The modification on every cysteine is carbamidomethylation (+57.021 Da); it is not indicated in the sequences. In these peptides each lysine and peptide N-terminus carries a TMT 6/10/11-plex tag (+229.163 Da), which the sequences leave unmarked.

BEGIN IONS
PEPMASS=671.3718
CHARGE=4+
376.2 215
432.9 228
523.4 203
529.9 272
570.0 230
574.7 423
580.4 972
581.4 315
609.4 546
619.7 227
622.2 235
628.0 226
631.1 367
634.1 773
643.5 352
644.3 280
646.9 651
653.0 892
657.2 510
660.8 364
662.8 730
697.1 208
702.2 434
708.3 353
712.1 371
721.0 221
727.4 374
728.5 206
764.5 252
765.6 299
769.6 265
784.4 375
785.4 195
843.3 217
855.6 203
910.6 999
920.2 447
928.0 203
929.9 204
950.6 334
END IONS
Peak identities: 376.2 y1 +K, 523.4 y2 +F, 580.4 y3 +G, 727.4 y4 +F, 432.9 y5^2+ +H, 631.1 y9^2+, 784.4 b5, 712.1 b10^2+, 653.0 b15^3+, 721.0 b17^3+ +FG, 581.4 y3 M+1, 728.5 y4 M+1, 785.4 b5 M+1
Suggested sequence: VQLLTPCLHMLPADHFGFK (99%)
Molecular formula: C119[13C]8H198N28[15N]2O29S2 | Theoretical neutral mass: 2681.4592 Da | Error: -0.4 ppm | Matched intensity: 33% | Backbone bonds with an ion: 7 of 18 | Protein: Lysine--tRNA ligase, cytoplasmic (KRS1, P15180) | Precursor neutral mass: 2681.458 Da | Stretches of unproven order: V1-T5, P6-M10, L11-D14

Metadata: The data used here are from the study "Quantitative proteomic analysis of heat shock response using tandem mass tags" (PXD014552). The analysed material came from Saccharomyces cerevisiae. Conditions of this sample: run type: fraction series; method: TMT 2-plex, multinotch SPS-MS3, Orbitrap Fusion; fraction: super-fraction 9. Fragment masses are of low resolution, good to about 0.5 m/z.